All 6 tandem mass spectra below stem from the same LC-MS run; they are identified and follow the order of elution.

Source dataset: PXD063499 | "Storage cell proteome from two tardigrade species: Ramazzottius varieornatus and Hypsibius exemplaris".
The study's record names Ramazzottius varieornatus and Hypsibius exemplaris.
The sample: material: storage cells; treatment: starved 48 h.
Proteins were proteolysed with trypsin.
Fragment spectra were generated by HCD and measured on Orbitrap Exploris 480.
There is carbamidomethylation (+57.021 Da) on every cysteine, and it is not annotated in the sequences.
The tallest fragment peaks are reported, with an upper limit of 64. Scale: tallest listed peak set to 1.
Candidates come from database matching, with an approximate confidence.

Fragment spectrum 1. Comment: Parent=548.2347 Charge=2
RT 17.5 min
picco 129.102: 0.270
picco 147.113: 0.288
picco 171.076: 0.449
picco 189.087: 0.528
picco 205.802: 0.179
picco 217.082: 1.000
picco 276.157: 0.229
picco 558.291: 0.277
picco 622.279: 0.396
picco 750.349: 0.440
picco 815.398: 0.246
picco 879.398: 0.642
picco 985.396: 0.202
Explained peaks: 147.113 y1; 276.157 y2; 622.279 y5; 750.349 y6; 879.398 y7; 217.082 b2; 129.102 y1-H2O; 558.291 y5-CH4SO; 815.398 y7-CH4SO; 189.087 a2
Proposed peptide: TDEQM[Oxidation]QAEK
Estimated confidence: 0.99
Alternative assignments: none close
Monoisotopic mass: 1094.4550 Da
Precursor error: -0.1 ppm
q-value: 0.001
Protein's organism: Ramazzottius varieornatus
Measured neutral mass: 1094.455 Da

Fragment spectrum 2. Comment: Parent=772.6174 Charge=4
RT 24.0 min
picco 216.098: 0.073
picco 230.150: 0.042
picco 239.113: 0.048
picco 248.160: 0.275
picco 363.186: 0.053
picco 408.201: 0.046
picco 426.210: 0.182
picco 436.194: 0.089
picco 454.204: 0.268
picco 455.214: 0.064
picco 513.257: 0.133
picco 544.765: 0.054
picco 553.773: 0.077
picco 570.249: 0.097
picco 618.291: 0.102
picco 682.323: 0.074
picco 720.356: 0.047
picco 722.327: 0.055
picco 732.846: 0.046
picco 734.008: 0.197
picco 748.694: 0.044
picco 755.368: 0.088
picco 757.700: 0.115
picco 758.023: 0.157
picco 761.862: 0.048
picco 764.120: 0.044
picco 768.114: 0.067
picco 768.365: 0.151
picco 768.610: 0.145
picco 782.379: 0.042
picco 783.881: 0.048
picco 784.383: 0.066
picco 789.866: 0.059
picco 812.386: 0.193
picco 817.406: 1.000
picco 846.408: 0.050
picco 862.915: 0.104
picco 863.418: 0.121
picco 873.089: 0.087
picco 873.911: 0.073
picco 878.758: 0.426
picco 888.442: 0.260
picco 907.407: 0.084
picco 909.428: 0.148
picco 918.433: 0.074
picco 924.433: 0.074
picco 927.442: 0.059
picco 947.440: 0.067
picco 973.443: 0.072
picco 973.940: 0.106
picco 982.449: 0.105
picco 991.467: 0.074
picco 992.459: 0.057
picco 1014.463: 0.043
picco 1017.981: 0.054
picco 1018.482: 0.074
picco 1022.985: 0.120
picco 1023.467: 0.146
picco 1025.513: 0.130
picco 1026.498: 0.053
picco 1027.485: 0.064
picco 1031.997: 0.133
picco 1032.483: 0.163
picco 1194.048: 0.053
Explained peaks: 248.160 y2; 363.186 y3; 720.356 y7; 817.406 y8; 888.442 y9; 1025.513 y10; 513.257 y10++; 755.368 y16++; 783.881 y17++; 812.386 y18++; 862.915 y19++; 991.467 y21++; 846.408 y27+++; 878.758 y28+++; 924.433 y29+++; 216.098 b2; 454.204 b4; 722.327 b7; 907.407 b9; 553.773 b11++; 618.291 b12++; 682.323 b13++; 455.214 b13+++; 732.846 b14++; 789.866 b16++; 982.449 b21++; 1031.997 b22++; 734.008 b23+++; 757.700 b24+++; 947.440 b30+++; 230.150 y2-H2O; 918.433 y20-NH3++; 1017.981 y22-H2O++; 436.194 b4-H2O; 1018.482 b10-NH3; 544.765 b11-H2O++; 973.443 b21-H2O++; 973.940 b21-NH3++; 1022.985 b22-H2O++; 1023.467 b22-NH3++; 426.210 a4; 768.114 prec-H2O++++; 768.365 prec-NH3++++; 239.113 int(TH); 570.249 int(PGATQD); 768.610 prec-NH3++++ isotope; 784.383 y17++ isotope; 863.418 y19++ isotope
Proposed peptide: TNTHPGNANKAEQTGGPGGSSVHAPGATQDTK
Estimated confidence: 0.99
Alternative assignments: none close
Monoisotopic mass: 3086.4402 Da
Precursor error: +0.1 ppm
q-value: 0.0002
Protein's organism: Ramazzottius varieornatus
Measured neutral mass: 3086.440 Da

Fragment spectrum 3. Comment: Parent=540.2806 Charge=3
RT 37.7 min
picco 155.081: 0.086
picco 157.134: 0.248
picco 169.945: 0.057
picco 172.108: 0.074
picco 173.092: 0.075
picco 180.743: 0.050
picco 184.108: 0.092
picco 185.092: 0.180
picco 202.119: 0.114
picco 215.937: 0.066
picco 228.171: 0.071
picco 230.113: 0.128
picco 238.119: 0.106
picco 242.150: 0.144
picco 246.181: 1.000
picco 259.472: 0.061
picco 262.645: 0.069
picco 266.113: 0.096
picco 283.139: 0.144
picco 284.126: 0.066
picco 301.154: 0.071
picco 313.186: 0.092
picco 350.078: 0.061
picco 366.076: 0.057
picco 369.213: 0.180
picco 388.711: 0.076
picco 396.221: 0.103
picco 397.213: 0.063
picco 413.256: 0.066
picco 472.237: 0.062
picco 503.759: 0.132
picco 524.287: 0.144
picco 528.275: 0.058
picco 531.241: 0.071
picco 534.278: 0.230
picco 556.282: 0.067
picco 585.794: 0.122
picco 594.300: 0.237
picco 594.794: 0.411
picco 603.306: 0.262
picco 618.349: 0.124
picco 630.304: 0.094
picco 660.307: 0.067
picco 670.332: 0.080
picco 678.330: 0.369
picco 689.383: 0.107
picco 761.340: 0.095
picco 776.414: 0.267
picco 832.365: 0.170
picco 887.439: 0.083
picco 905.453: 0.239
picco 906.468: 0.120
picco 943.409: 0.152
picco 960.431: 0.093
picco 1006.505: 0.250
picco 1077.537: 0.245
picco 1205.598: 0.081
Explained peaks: 246.181 y2; 618.349 y5; 689.383 y6; 776.414 y7; 388.711 y7++; 905.453 y8; 1006.505 y9; 503.759 y9++; 1077.537 y10; 1205.598 y11; 603.306 y11++; 230.113 b2; 301.154 b3; 228.171 y2-H2O; 472.237 y4-H2O; 887.439 y8-H2O; 594.300 y11-H2O++; 594.794 y11-NH3++; 283.139 b3-H2O; 284.126 b3-NH3; 396.221 b4-H2O; 397.213 b4-NH3; 524.287 b5-H2O; 556.282 b11-H2O++; 678.330 b13-H2O++; 202.119 a2; 534.278 prec-H2O+++; 155.081 int(TA-H2O); 173.092 int(TA); 242.150 int(IQ); 313.186 int(AIQ)
Proposed peptide: QTAIQATESAKEDVK
Estimated confidence: 0.99
Alternative assignments: none close
Monoisotopic mass: 1617.8210 Da
Precursor error: -0.6 ppm
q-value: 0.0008
Protein's organism: Ramazzottius varieornatus
Measured neutral mass: 1617.820 Da

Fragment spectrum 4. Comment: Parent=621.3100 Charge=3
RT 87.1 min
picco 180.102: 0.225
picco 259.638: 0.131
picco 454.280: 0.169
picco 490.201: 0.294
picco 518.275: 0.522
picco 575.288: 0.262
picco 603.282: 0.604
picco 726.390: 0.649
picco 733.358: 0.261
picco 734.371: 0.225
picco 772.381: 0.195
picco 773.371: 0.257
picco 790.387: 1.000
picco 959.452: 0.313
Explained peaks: 518.275 y4; 259.638 y4++; 733.358 y6; 790.387 y7; 490.201 b4; 603.282 b5; 959.452 b8; 454.280 y4-CH4SO; 726.390 y7-CH4SO; 772.381 y7-H2O; 773.371 y7-NH3; 575.288 a5
Proposed peptide: IM[Oxidation]DNILENIGNTPM[Oxidation]VR
Estimated confidence: 0.90
Alternative assignments: none close
Monoisotopic mass: 1860.9074 Da
Precursor error: +0.4 ppm
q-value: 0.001
Protein's organism: Ramazzottius varieornatus
Measured neutral mass: 1860.908 Da

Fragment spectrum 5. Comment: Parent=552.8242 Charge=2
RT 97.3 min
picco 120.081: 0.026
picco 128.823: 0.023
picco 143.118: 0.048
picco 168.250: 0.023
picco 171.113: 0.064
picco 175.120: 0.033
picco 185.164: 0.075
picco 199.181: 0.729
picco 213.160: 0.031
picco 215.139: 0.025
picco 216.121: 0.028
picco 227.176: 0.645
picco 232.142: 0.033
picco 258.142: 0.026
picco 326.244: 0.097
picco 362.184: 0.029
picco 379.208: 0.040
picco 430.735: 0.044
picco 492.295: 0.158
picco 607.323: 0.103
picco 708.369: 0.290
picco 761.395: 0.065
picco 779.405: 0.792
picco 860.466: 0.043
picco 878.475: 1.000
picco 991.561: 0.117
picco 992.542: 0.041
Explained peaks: 175.120 y1; 232.142 y2; 379.208 y3; 492.295 y4; 607.323 y5; 708.369 y6; 779.405 y7; 878.475 y8; 991.561 y9; 227.176 b2; 326.244 b3; 362.184 y3-NH3; 761.395 y7-H2O; 860.466 y8-H2O; 430.735 y8-H2O++; 199.181 a2; 143.118 int(VA-CO); 171.113 int(VA); 185.164 int(LV-CO); 213.160 int(LV); 120.081 imm F
Proposed peptide: LLVATDLFGR
Estimated confidence: 0.99
Alternative assignments: none close
Monoisotopic mass: 1103.6339 Da
Precursor error: -0.0 ppm
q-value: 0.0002
Measured neutral mass: 1103.634 Da

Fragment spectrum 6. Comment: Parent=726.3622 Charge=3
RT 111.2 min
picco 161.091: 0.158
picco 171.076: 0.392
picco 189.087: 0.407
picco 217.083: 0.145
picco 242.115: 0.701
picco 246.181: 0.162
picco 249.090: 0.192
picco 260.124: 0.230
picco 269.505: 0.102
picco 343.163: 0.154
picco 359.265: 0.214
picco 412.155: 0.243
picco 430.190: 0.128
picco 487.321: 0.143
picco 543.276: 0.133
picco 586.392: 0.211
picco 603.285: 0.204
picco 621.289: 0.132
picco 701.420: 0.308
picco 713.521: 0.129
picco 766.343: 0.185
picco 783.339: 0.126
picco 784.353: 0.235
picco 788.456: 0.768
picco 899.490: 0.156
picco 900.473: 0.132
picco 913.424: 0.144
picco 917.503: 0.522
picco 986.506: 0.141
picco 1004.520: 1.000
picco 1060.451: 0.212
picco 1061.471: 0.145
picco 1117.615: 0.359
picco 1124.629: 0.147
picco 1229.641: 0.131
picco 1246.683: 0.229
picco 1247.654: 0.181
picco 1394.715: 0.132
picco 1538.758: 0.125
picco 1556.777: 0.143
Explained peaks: 246.181 y2; 359.265 y3; 487.321 y4; 586.392 y5; 701.420 y6; 788.456 y7; 917.503 y8; 1004.520 y9; 1117.615 y10; 1556.777 y13; 189.087 b2; 260.124 b3; 621.289 b6; 784.353 b7; 1060.451 b9; 899.490 y8-H2O; 900.473 y8-NH3; 986.506 y9-H2O; 1229.641 y11-NH3; 1538.758 y13-H2O; 171.076 b2-H2O; 242.115 b3-H2O; 603.285 b6-H2O; 766.343 b7-H2O; 913.424 b8-H2O; 161.091 a2; 217.083 int(SE); 249.090 int(TM[Oxidation]); 343.163 int(DVQ); 412.155 int(TM[Oxidation]Y); 430.190 int(SDVQ)
Proposed peptide: STAITM[Oxidation]YFELSESDVQLVK
Estimated confidence: 0.99
Alternative assignments: none close
Monoisotopic mass: 2176.0610 Da
Precursor error: +1.8 ppm
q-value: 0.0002
Protein's organism: Ramazzottius varieornatus
Measured neutral mass: 2176.065 Da